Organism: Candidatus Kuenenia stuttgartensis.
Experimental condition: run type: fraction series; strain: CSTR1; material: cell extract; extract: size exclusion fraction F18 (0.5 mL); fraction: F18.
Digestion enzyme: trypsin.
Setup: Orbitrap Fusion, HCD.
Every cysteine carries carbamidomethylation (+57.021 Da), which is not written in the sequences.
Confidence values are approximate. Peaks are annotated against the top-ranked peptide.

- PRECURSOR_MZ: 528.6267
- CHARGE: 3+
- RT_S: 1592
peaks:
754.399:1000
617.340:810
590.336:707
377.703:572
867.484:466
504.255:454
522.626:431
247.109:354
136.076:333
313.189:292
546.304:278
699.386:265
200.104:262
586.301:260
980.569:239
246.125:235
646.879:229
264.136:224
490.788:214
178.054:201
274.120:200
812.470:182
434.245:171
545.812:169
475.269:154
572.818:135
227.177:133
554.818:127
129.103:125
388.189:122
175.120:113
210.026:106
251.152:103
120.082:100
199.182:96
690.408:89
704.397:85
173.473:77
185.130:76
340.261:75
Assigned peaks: {"175.120": "y1", "504.255": "y4", "617.340": "y5", "754.399": "y6", "377.703": "y6²⁺", "867.484": "y7", "434.245": "y7²⁺", "980.569": "y8", "490.788": "y8²⁺", "554.818": "y9²⁺", "590.336": "y10²⁺", "646.879": "y11²⁺", "545.812": "y9-H2O²⁺", "546.304": "y9-NH3²⁺", "274.120": "b2-H2O", "388.189": "b3-NH3", "586.301": "b5-H2O", "699.386": "b6-H2O", "812.470": "b7-H2O", "475.269": "b8-H2O²⁺", "264.136": "a2", "522.626": "precursor-H2O³⁺", "185.130": "int(IA)", "199.182": "int(LL-CO)", "200.104": "int(AQ)", "227.177": "int(LL)", "251.152": "int(LH)", "313.189": "int(IAQ)", "136.076": "Imm-Y"}
Best candidate: QYIAQLLHLNTNR
Reliability: secure
Calculated mass: 1582.8580 Da | Precursor mass error: +0.2 ppm | Bond coverage: 9 of 12 | Protein: 2-C-methyl-D-erythritol 2,4-cyclodiphosphate synthase (ispF, Q1Q1Q9) | Location: 114-126 | Protein's organism: Kuenenia stuttgartiensis | Precursor neutral mass: 1582.858 Da | Residues whose order the peaks leave open: Q1-Y2, N10-N12